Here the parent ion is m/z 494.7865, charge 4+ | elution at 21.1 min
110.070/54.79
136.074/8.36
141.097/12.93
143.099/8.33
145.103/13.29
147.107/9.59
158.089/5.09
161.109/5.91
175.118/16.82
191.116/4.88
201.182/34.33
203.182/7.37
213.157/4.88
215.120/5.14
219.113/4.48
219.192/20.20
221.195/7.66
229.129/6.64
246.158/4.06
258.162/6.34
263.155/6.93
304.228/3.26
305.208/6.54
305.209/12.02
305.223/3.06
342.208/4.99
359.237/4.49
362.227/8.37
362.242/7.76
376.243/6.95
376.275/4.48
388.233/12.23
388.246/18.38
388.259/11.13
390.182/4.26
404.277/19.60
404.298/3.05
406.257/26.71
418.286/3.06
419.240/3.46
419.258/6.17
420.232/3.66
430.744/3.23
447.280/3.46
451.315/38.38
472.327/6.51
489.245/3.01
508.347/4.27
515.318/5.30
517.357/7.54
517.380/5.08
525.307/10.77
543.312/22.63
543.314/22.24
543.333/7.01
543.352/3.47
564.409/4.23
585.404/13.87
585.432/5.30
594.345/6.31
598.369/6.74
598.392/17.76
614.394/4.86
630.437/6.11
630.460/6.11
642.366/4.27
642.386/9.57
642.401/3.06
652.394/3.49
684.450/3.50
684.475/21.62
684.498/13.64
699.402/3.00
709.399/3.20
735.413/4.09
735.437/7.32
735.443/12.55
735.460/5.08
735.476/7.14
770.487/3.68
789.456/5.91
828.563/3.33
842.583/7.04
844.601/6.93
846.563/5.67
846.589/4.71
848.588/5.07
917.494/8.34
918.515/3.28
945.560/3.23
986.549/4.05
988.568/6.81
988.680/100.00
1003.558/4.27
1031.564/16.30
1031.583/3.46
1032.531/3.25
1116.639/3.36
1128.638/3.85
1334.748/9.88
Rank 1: (itraq8)-THVFAGNPLHFK(itraq8), confident
Modifications: an iTRAQ 8-plex tag on the N-terminus and an iTRAQ 8-plex tag on K12
Theoretical neutral mass: 1975.1253 Da
Precursor error: -4.3 ppm
Bonds covered: 9 of 11
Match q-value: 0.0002
Protein match: NAD(+) diphosphatase (Ahy_B10g100660, A0A444WXE9)
Protein positions: 58-69
Assignments:
451.315  y_1 +K(itraq8)
598.392  y_2 +F
735.443  y_3 +H
1116.639  y_7
594.345  y_8(2+) +A
1334.748  y_9 +F
406.257  b_1 +(itraq8)-T
543.314  b_2 +H
642.386  b_3 +V
789.456  b_4 +F
430.744  b_5(2+) +A
1031.564  b_7 +GN
525.307  b_2-18
263.155  b_2-18(2+)
515.318  a_2
614.394  a_3
1003.558  a_7
988.568  p(2+)
110.070  immonium H
305.209  cleaved tag

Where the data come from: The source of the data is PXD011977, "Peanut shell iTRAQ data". Biological source: Arachis hypogaea. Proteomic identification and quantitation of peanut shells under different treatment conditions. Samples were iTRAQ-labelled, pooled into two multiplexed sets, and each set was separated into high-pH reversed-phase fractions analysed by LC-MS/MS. The sample: run type: fraction series; material: shell; extract: high-pH reversed-phase peptide fraction; itraq channels: mixed treatment conditions. The proteins were cleaved with trypsin. Instrument | TripleTOF 5600.